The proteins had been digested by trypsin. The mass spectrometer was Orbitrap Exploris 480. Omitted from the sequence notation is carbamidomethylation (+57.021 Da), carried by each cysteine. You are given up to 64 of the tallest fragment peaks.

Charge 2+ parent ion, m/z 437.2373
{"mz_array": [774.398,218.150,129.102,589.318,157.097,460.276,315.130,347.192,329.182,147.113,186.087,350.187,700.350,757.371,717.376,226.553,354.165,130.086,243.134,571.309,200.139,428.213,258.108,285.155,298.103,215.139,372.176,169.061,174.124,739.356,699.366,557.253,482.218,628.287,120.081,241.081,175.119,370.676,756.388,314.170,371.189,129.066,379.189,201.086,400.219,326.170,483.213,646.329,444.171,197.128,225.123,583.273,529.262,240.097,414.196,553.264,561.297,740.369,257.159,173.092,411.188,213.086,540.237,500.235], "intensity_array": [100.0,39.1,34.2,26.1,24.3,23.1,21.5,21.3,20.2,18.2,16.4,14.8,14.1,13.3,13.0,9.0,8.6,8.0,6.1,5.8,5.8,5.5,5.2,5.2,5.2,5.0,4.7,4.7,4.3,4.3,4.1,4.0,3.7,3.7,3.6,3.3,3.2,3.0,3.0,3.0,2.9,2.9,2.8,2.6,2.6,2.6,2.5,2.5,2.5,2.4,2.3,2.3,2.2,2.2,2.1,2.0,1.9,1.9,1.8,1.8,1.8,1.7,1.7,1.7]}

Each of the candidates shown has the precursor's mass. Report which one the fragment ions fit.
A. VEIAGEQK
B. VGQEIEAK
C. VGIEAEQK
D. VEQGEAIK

B. Matches (b and y ions) = 2 for A, 10 for B, 4 for C and 4 for D.

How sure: almost certain, 99%
What each peak is: 129.10 [a2], 130.09 [y1-NH3], 147.11 [y1], 157.10 [b2], 173.09 [internal EA-CO], 186.09 [internal GQ], 200.14 [y2-H2O], 201.09 [internal EA], 215.14 [internal EI-CO], 218.15 [y2], 225.12 [internal EI-H2O], 240.10 [internal QE-H2O], 243.13 [internal EI], 257.16 [a3], 258.11 [internal QE], 285.16 [b3], 314.17 [internal IEA], 315.13 [internal GQE], 329.18 [y3-H2O], 347.19 [y3], 350.19 [y6-H2O(2+)], 354.17 [internal EIE-H2O], 371.19 [internal QEI], 372.18 [internal EIE], 379.19 [y7-NH3(2+)], 414.20 [b4], 428.21 [internal GQEI], 460.28 [y4], 500.24 [internal QEIE], 571.31 [y5-H2O], 589.32 [y5], 699.37 [y6-H2O], 700.35 [y6-NH3], 717.38 [y6], 756.39 [y7-H2O], 757.37 [y7-NH3], 774.40 [y7]